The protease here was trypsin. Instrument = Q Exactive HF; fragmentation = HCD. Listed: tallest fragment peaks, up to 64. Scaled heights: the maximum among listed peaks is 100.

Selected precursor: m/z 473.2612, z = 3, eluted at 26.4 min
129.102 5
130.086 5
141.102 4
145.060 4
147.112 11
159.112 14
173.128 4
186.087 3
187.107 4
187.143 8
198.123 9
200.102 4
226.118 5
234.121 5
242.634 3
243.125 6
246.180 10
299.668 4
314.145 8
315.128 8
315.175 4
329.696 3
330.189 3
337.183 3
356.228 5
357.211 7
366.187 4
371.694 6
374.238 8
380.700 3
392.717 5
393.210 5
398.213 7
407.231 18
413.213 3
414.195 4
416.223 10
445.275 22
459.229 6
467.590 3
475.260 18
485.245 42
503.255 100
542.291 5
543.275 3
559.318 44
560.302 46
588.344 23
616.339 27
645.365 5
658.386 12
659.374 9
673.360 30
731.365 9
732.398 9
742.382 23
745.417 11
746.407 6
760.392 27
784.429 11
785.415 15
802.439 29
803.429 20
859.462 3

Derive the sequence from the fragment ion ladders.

The 3+ precursor at m/z 473.2612 corresponds to a neutral mass of 1416.762 Da.

y ions, from the C-terminus, starting at water plus a proton (19.018):
y1 147.112: +128.094 = K
y2 246.180: +99.068 = V
y3 374.238: +128.058 = Q
y4 445.275: +71.037 = A
y5 559.318: +114.043 = N
y6 658.386: +99.068 = V
y7 745.417: +87.031 = S
y8 802.439: +57.022 = G
From the last y ion to the whole peptide (MH+): 615.33 = an unassigned stretch

b-ion series, N-terminus onward, starting at 1.007 (a proton):
b 315.175: +314.168 = a gap that could be K + W
b 416.223: +101.048 = T
b 503.255: +87.032 = S
b 616.339: +113.084 = L/I
b 673.360: +57.021 = G
b 760.392: +87.032 = S
b 859.462: +99.070 = V

Together the steps give [314.168 Da]TSLGSVNAQVK, with each open stretch written as its mass. L is written for L/I.

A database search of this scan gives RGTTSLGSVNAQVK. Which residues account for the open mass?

314.168 Da is RGT, whose residues add up to 314.170.
The peptide's calculated mass is 1416.768 Da.

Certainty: secure
Peak annotations:
y1-H2O: 129.102
y1-NH3: 130.086
internal-GS: 145.060
y1: 147.112
internal-SV-CO: 159.112
internal-NA: 186.087
internal-SV: 187.107
b4-NH3++: 200.102
b5-H2O++: 243.125
y2: 246.180
b6-H2O++: 299.668
internal-NAQ: 314.145
b3: 315.175
y6++: 329.696
b7++: 337.183
y3-H2O: 356.228
y3-NH3: 357.211
b8-H2O++: 371.694
y3: 374.238
b8++: 380.700
y8-H2O++: 392.717
y8-NH3++: 393.210
b4-H2O: 398.213
internal-VNAQ: 413.213
b4: 416.223
y4: 445.275
parent-NH3+++: 467.590
a5: 475.260
b5-H2O: 485.245
b5: 503.255
y5-NH3: 542.291
y5: 559.318
a6: 588.344
b6: 616.339
a7: 645.365
y6: 658.386
b7: 673.360
a8: 732.398
b8-H2O: 742.382
y7: 745.417
b8: 760.392
y8-H2O: 784.429
y8-NH3: 785.415
y8: 802.439
b9: 859.462